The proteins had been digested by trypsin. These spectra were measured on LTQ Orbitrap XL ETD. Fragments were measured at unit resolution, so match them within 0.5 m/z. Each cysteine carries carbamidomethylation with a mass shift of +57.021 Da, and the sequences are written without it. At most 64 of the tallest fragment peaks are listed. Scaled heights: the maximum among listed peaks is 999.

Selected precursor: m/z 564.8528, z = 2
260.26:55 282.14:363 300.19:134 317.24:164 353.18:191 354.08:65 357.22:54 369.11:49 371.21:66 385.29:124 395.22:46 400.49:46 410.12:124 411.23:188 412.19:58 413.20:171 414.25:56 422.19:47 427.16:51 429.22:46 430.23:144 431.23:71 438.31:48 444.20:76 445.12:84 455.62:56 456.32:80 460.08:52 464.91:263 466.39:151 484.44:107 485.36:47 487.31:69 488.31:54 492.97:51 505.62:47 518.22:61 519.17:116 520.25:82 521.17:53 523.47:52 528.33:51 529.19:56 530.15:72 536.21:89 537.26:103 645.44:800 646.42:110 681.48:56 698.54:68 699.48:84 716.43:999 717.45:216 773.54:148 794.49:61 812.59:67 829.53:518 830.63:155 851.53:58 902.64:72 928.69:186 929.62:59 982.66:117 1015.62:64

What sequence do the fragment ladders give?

Precursor neutral mass is 1127.691 Da (m/z 564.8528, charge state 2+).

Here is the y series, read from the C-terminus and starting from water plus a proton (19.018):
y2 260.26: +241.24 = a gap, perhaps K/Q + L/I
y3 317.24: +56.98 = G
y4 430.23: +112.99 = L/I
y6 645.44: +215.21 = a gap, perhaps K/Q + S, or N + T
y7 716.43: +70.99 = A
y8 829.53: +113.10 = L/I
y9 928.69: +99.16 = V
y10 1015.62: +86.93 = S
Remainder from the last y ion to MH+: 113.08 = L/I

b series from the N-terminal end, starting value H+ (1.007):
b? 300.19: +299.18 = a gap, perhaps L/I + W
b? 413.20: +113.01 = L/I
b? 484.44: +71.24 = A
b? 699.48: +215.04 = a gap, perhaps K/Q + S, or N + T
b? 982.66: +283.18 = a gap, perhaps P + W
Mass difference, last b ion to MH+ minus H2O: 128.03 = K/Q

Between the cleavages of b 982.66 and y 260.26, by the precursor mass: 113.21 = L/I

Putting the steps together: LSVLA[215.04 Da]LGL(K/Q). This is not a full sequence. Leu and Ile weigh the same, so both are written L.

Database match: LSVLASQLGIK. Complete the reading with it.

Gap 215.04 -> SQ (215.091)
Whole peptide: calculated 1127.691 Da, measured 1127.691.

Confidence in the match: near certain, 99%
Interpreted peaks: 260.26: y(2), 282.14: b(3)-18, 300.19: b(3), 317.24: y(3), 385.29: a(4), 395.22: b(4)-18, 413.20: b(4), 414.25: b(4)+i, 430.23: y(4), 464.91: y(9)^2, 466.39: b(5)-18, 484.44: b(5), 485.36: b(5)+i, 645.44: y(6), 646.42: y(6)+i, 681.48: b(7)-18, 699.48: b(7), 716.43: y(7), 717.45: y(7)+i, 794.49: b(8)-18, 829.53: y(8), 830.63: y(8)+i, 851.53: b(9)-18, 928.69: y(9), 929.62: y(9)+i, 982.66: b(10), 1015.62: y(10)